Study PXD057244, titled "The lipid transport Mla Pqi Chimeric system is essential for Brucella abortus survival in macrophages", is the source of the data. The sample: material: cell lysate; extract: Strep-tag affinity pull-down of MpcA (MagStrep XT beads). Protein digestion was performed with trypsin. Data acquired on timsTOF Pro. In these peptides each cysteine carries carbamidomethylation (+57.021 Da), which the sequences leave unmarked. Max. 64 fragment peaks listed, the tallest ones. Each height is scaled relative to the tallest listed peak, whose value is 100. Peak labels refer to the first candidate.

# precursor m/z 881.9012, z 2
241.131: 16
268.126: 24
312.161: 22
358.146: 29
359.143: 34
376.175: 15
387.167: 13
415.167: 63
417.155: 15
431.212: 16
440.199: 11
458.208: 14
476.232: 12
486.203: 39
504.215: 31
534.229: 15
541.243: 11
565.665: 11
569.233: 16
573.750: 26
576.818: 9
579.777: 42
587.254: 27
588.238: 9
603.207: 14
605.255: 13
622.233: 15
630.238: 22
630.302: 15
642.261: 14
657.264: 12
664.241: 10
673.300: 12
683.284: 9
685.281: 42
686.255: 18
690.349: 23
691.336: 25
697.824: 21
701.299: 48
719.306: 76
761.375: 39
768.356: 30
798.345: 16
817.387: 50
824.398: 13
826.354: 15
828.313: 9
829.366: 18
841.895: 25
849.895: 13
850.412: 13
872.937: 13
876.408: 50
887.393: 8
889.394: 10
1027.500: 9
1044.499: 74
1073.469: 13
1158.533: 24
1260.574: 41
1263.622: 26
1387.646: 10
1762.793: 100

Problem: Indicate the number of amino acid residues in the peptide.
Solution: Length: 17 residues.

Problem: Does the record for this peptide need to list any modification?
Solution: Yes; oxidation on M3 and deamidation on N10.

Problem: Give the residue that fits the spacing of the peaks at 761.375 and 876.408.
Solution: The residue matching the gap of 115.033 is asparagine (N) with deamidation, residue mass 115.027.

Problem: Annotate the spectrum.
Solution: p (1762.793), b7 (719.306), y10 (1044.499), b4-H2O (415.167), y16++ (817.387), y8 (876.408), b7-H2O (701.299), y11++ (579.777), y7 (761.375), b5-H2O (486.203), b5 (504.215), b3-H2O (358.146), b6-H2O (587.254), y11 (1158.533), y6 (690.349), b8-H2O (798.345), y12++ (630.302), b6 (605.255), b11 (1073.469), y14 (1387.646), b9 (887.393)

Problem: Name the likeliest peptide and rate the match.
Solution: EVM(+15.99)GATNPAN(+0.98)ADEGTIR, probability 0.99

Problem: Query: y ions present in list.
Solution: y6, y7, y8, y10, y11, y12, y14 and y16.

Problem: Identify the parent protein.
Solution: Nucleoside diphosphate kinase (ndk, Q57E46), residues 88 to 104.

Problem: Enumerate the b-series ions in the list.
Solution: b5, b6, b7, b9 and b11.